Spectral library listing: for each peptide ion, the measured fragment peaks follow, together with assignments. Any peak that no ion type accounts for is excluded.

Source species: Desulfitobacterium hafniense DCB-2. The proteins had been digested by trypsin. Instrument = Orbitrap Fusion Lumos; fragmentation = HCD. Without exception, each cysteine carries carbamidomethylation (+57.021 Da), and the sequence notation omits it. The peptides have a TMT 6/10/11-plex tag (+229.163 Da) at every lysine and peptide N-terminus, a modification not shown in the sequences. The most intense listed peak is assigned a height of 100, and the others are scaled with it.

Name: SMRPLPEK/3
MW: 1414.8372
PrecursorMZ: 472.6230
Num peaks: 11
112.09 12 immonium R-NH3
230.17 100 tag ion
301.69 12 y(3)^2+
302.68 13 b(3)^2+
317.20 18 b(1)
376.28 41 y(1)
505.32 13 y(2)
587.32 37 b(3)-NH3
602.38 45 y(3)
797.46 12 b(5)-NH3
812.52 11 y(5)
Conf.: high, 98%

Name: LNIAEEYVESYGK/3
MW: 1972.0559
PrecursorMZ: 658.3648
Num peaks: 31
102.06 11 immonium E
136.08 92 immonium Y
201.09 5 internal-AE
201.13 4 internal-VE-CO
229.12 6 internal-VE
230.17 25 tag ion
235.15 8 internal-YV-CO
241.08 5 internal-EE-H2O
259.10 10 internal-EE
263.14 3 internal-YV
315.26 4 a(1)
343.26 9 b(1)
376.28 16 y(1)
433.30 100 y(2)
457.30 29 b(2)
542.39 13 a(3)
570.39 40 b(3)
596.37 33 y(3)
613.43 3 a(4)
641.43 41 b(4)
683.40 39 y(4)
742.47 7 a(5)
770.47 57 b(5)
794.43 9 y(5)-H2O
812.44 27 y(5)
871.52 14 a(6)
899.51 99 b(6)
911.51 6 y(6)
1034.58 8 a(7)
1062.58 27 b(7)
1161.65 3 b(8)
Conf.: high, 99%

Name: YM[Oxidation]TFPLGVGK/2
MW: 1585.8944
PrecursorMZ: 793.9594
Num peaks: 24
230.17 100 tag ion
268.17 7 internal-PLG
365.24 82 a(1)
376.28 15 y(1)
393.24 37 b(1)
433.30 47 y(2)
476.27 22 b(2)-CH4SO
532.37 12 y(3)
540.27 12 b(2)
577.32 35 b(3)-CH4SO
589.39 39 y(4)
641.32 11 b(3)
702.47 12 y(5)
724.39 37 b(4)-CH4SO
760.39 6 a(4)
761.96 54 prec-CH4SO^2+
788.39 9 b(4)
799.53 84 y(6)
934.53 8 b(6)-CH4SO
946.60 33 y(7)
991.55 12 b(7)-CH4SO
1047.65 11 y(8)
1090.62 8 b(8)-CH4SO
1130.68 17 y(9)-CH4SO
Conf.: high, 99%